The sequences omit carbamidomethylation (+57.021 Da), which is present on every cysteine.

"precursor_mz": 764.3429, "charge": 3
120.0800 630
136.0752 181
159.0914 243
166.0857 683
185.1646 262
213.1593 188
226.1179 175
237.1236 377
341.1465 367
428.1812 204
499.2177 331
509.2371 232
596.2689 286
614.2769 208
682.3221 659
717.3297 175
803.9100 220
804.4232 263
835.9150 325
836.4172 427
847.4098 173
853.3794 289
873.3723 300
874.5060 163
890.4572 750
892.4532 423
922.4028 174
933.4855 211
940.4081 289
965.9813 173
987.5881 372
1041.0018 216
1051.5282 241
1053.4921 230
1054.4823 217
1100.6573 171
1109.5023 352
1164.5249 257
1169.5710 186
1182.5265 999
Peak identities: y1 +F = 166.0857 | y2 +A = 237.1236 | y6 = 682.3221 | y11 = 1109.5023 | b5 = 428.1812 | b6 +A = 499.2177 | b10 = 853.3794 | b11 +S = 940.4081 | b12 +L = 1053.4921 | b13 +E = 1182.5265 | b11-H2O = 922.4028 | b13-H2O = 1164.5249 | internal AGP = 226.1179 | internal PGAD = 341.1465 | immonium F = 120.0800
Candidate peptides: {"GDPTGAGPEASLEPGADSVSMQAF": 0.90}
Modified residues: none
Calculated mass: 2290.0060 Da
Precursor mass error: +0.4 ppm
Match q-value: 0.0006
Peptide ends: one end was not made by the enzyme
Order not shown by the fragments: G1-G5, G7-A10, P14-S18, V19-Q22

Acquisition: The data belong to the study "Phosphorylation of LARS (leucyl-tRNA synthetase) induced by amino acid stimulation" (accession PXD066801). The sample was obtained from Homo sapiens. Conditions of this sample: strain: HEK293T; material: cells; genotype: overexpression of FLAG-tagged LARS; extract: anti-FLAG affinity purification, in-gel digest of LARS band. Cleavage enzyme: trypsin. Measurements were performed with Orbitrap Eclipse as the instrument.